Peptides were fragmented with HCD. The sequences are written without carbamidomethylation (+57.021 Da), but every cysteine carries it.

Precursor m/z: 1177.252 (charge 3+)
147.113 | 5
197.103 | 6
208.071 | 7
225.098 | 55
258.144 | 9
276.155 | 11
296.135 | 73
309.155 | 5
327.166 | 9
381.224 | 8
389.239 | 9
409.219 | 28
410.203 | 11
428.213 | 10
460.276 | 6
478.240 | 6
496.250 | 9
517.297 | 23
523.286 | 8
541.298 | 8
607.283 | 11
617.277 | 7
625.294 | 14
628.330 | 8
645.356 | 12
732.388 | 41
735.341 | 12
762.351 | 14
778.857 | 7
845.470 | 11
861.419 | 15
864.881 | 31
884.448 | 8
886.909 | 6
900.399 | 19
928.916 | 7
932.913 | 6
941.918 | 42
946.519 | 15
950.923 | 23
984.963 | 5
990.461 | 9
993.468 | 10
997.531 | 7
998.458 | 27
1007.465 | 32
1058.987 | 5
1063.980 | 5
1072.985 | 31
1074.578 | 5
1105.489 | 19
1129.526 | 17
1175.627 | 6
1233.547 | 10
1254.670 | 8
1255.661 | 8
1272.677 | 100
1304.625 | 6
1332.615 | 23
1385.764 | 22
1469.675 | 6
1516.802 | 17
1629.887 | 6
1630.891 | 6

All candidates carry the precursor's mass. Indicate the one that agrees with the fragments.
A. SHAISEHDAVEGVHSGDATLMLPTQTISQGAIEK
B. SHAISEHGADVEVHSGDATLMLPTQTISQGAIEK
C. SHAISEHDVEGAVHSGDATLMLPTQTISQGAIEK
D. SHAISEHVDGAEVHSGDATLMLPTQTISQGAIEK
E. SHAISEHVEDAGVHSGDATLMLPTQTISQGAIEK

Best fit: E

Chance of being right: 0.99
Fragment matches:
147.113: y1
276.155: y2
389.239: y3
460.276: y4
517.297: y5
645.356: y6
732.388: y7
845.470: y8
946.519: y9
1074.578: y10
1175.627: y11
1272.677: y12
1385.764: y13
1516.802: y14
1629.887: y15
225.098: b2
296.135: b3
409.219: b4
496.250: b5
625.294: b6
762.351: b7
861.419: b8
990.461: b9
1105.489: b10
1233.547: b12
617.277: b12++
1332.615: b13
1469.675: b14
735.341: b14++
778.857: b15++
864.881: b17++
900.399: b18++
950.923: b19++
1007.465: b20++
1072.985: b21++
1129.526: b22++
258.144: y2-H2O
628.330: y6-NH3
1254.670: y12-H2O
1255.661: y12-NH3
478.240: b5-H2O
607.283: b6-H2O
941.918: b19-H2O++
998.458: b20-H2O++
1063.980: b21-H2O++
197.103: a2
381.224: a4
1304.625: a13
309.155: int PTQ-H2O
327.166: int PTQ
428.213: int PTQT
541.298: int PTQTI
1630.891: y15 isotope